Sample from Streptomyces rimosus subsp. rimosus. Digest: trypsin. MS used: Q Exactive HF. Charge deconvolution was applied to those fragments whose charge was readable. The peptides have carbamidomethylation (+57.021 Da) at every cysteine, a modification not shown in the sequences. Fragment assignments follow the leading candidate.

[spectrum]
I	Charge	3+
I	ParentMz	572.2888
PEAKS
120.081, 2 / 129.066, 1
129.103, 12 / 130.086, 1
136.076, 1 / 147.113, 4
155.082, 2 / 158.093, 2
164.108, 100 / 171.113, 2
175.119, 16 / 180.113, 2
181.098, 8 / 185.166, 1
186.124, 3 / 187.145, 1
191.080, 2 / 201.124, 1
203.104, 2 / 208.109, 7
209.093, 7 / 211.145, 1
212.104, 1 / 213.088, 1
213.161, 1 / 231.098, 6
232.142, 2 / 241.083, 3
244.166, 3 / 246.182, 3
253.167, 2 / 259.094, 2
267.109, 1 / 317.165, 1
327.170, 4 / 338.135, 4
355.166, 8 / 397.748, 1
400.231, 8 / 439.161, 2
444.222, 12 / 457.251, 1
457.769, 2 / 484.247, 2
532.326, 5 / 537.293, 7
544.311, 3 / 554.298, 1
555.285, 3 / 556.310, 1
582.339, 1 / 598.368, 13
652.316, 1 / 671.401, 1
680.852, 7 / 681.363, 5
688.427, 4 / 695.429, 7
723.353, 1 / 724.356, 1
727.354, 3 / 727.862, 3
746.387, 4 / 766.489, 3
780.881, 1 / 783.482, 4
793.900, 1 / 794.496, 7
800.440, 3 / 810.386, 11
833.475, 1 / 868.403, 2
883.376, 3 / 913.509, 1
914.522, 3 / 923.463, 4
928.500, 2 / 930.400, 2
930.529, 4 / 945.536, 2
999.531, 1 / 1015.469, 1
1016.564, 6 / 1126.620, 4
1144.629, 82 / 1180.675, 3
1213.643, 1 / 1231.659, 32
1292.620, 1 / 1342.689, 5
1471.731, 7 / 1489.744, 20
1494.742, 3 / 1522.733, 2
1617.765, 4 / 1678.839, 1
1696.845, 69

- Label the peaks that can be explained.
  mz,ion
175.12,y1
532.33,y4
688.43,y5
945.54,y7
1016.56,y8
544.31,y9++
1144.63,y10
1231.66,y11
680.85,y12++
1489.74,y13
793.90,y14++
355.17,b3
158.09,y1-NH3
671.40,y5-NH3
800.44,y6-NH3
400.23,y6-H2O++
928.50,y7-NH3
999.53,y8-NH3
1126.62,y10-H2O
1213.64,y11-H2O
1342.69,y12-H2O
1471.73,y13-H2O
208.11,b2-H2O
209.09,b2-NH3
338.14,b3-NH3
1522.73,b14-H2O
327.17,a3
120.08,immonium F

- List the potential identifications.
  QPEESGAAQERPLFR (prob. 0.99)

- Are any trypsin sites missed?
  There are none.

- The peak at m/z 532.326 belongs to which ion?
  The signal at m/z 532.326 corresponds to y4, namely the last 4 residues (PLFR), charge 1+.

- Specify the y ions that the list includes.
  y1, y4, y5, y7, y8, y9, y10, y11, y12, y13 and y14.